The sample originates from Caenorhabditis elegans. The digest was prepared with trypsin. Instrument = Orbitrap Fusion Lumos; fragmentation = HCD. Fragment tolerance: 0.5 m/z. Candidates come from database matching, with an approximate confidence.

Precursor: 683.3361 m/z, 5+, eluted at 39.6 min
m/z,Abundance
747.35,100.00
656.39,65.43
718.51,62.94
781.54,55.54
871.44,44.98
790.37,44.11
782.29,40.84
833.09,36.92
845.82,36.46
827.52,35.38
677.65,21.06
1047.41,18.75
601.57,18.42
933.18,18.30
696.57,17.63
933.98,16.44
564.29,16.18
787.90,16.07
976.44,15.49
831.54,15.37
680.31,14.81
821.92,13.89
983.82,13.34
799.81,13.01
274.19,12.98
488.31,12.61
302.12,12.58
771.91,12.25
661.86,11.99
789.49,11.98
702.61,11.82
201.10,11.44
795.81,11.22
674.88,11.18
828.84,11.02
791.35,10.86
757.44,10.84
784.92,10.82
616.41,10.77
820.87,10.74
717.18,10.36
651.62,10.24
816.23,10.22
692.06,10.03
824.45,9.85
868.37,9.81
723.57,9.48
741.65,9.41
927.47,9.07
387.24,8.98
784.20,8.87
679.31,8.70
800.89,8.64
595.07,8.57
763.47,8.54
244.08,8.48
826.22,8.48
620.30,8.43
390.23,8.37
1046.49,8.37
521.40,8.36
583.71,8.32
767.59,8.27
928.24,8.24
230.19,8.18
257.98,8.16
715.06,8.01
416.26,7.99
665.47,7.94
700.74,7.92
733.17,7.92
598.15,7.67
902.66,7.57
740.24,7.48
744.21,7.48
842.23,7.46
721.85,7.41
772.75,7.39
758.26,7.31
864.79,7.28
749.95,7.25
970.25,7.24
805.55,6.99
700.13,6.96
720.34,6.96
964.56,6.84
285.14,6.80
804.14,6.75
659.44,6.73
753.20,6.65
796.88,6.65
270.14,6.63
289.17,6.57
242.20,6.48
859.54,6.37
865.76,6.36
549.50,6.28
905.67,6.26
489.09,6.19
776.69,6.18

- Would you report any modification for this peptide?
  The answer is no.

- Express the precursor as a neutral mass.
  The expression (m/z − 1.00728) × 5 evaluates to 3411.644 Da.

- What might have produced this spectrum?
  1) AEWTQWDQESWYLKPYLDEIEAEKKAR: 0.99

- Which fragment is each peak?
  201.10 (b2); 387.24 (b3); 416.26 (y7 2+); 488.31 (b4); 616.41 (b5); 656.39 (y16 3+); 702.61 (y6); 718.51 (y17 3+); 747.35 (y18 3+); 781.54 (y13 2+); 790.37 (y19 3+); 831.54 (y7); 833.09 (y20 3+); 845.82 (y14 2+); 871.44 (y21 3+); 983.82 (y16 2+)

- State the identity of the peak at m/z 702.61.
  The identity of the m/z 702.61 peak is y6: the last 6 residues (AEKKAR), charge 1+.

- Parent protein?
  Cytochrome b-c1 complex subunit 7 (CELE_T02H6.11, Q9N5E4), residues 89 to 115.